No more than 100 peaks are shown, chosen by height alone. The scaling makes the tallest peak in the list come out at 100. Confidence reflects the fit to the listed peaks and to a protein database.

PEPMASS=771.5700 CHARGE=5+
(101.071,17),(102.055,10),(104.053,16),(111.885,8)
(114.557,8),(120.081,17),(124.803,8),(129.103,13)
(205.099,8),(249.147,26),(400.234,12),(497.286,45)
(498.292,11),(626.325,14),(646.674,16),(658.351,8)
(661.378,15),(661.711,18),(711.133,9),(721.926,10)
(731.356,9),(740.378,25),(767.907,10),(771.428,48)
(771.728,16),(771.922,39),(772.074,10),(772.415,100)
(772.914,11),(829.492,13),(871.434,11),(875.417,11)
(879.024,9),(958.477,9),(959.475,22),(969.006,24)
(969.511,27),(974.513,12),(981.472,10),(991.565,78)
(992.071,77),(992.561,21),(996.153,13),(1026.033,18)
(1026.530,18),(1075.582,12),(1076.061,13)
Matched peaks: immonium Q at 101.071 | immonium E at 102.055 | immonium M at 104.053 | immonium F at 120.081 | y5(2+) at 249.147 | y4 at 400.234 | y5 at 497.286 | y5 13C at 498.292 | y6 at 626.325 | y7 at 740.378 | y9-18 at 981.472
Sequence: TREGNDLWNEMKESGVIDKMSMVFGQMNEPPGAR, uncertain, 60%
Precursor neutral mass: 3852.814 Da

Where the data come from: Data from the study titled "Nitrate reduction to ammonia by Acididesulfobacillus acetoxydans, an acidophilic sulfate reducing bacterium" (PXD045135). The sample derives from Acididesulfobacillus acetoxydans. Experimental condition: strain: DSM 29876; material: cells; medium: anoxic basal medium with glycerol and yeast extract; time: mid-exponential phase; treatment: nitrate as electron acceptor (20 mM nitrate). The protease used was trypsin. Mass spectrometer: Orbitrap Exploris 480. Fragmentation method: HCD.